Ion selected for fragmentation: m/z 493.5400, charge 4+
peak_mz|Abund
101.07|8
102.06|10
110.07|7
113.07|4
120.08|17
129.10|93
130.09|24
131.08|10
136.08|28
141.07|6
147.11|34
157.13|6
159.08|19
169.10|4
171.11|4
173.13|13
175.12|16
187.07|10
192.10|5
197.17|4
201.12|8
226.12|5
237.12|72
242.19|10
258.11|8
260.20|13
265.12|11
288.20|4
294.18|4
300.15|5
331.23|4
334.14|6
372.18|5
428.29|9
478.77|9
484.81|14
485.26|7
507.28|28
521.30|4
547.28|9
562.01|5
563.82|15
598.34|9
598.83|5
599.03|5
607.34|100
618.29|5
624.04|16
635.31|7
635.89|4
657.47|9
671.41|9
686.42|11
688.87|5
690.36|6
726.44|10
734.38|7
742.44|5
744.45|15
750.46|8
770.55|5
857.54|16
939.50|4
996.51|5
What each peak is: 147.11 = y1, 260.20 = y2, 331.23 = y3, 657.47 = y6, 770.55 = y7, 635.89 = y11^2+, 686.42 = y12^2+, 750.46 = y13^2+, 562.01 = y15^3+, 624.04 = y17^3+, 159.08 = b2, 129.10 = y1-18, 130.09 = y1-17, 242.19 = y2-18, 141.07 = b2-18, 131.08 = a2, 102.06 = Imm-E
Call: TGEALKTEENKIKVVALK
Match probability: 0.90
Mods: none
Molecular formula: C87H155N23O28
Theoretical neutral mass: 1970.1412 Da
Matched intensity: 33%
From protein: Apoptosis inhibitor 5 (API5, Q9BZZ5)
Order taken from the database: A4-L5, E8-K11, K13-V15

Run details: Biological source: Homo sapiens. Proteins were digested with trypsin. Spectra were acquired by HCD fragmentation.